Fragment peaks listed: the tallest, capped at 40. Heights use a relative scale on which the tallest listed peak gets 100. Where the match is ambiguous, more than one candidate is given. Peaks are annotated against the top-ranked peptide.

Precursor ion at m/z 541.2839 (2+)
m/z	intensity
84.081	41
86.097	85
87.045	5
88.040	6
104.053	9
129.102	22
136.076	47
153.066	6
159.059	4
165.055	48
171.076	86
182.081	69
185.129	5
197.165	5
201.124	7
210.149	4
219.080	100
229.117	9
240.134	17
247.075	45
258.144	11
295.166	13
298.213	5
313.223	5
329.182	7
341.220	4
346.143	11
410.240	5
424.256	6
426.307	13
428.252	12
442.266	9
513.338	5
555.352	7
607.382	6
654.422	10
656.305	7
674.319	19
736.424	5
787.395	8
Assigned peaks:
y1: 182.081
y2: 295.166
y5: 607.382
y6: 736.424
b2: 247.075
b3: 346.143
b6: 674.319
b7: 787.395
b6-H2O: 656.305
a1: 88.040
a2: 219.080
int(AL): 185.129
int(VE-CO): 201.124
int(VE): 229.117
int(EK-H2O): 240.134
int(EK): 258.144
int(ALL): 298.213
int(KAL): 313.223
int(EKA): 329.182
int(KALL): 426.307
int(VEKA): 428.252
int(EKAL): 442.266
K-NH3 immonium: 84.081
L/I immonium: 86.097
M immonium: 104.053
Y immonium: 136.076
Leading candidate: DMVEKALLY
Estimated confidence: 99%
Monoisotopic mass: 1080.5525 Da
Bond coverage: 6 of 8
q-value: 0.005
Residues the ladder does not order: D1-M2, K5-A6

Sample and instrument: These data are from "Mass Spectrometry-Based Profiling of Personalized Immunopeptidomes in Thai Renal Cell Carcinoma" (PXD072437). Taxonomy: Homo sapiens. Recorded for this sample: material: kidney tumour tissue; clinical group: renal cell carcinoma; extract: HLA class I immunopeptides (W6/32 immunoprecipitation); fraction: 4. Enzyme: none (no digestion step). The data come from Q Exactive HF.